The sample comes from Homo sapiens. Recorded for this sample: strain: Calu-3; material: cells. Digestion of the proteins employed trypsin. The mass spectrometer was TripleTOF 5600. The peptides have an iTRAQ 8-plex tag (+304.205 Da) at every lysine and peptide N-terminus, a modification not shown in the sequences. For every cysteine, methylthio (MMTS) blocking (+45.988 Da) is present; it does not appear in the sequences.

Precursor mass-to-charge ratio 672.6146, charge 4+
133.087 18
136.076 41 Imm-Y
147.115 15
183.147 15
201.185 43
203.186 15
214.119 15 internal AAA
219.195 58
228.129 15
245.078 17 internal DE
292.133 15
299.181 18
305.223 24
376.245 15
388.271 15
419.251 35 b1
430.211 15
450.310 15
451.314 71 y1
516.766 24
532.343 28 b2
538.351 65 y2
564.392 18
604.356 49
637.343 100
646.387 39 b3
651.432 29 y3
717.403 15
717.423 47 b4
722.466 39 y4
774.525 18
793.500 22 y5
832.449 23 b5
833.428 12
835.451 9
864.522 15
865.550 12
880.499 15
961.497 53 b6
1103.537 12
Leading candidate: NINADEAAAMGAVYQAAALSK
Confidence: 0.99
Modified residues: only the fixed ones
Chemical formula: C102[13C]14H191N31[15N]2O37S
Theoretical neutral mass: 2686.4210 Da
Explained intensity: 47%
Source protein: Hypoxia up-regulated protein 1 (HYOU1, Q9Y4L1)
Location: 408-428
Species: Homo sapiens
Measured neutral mass: 2686.429 Da
Order not shown by the fragments: A7-A16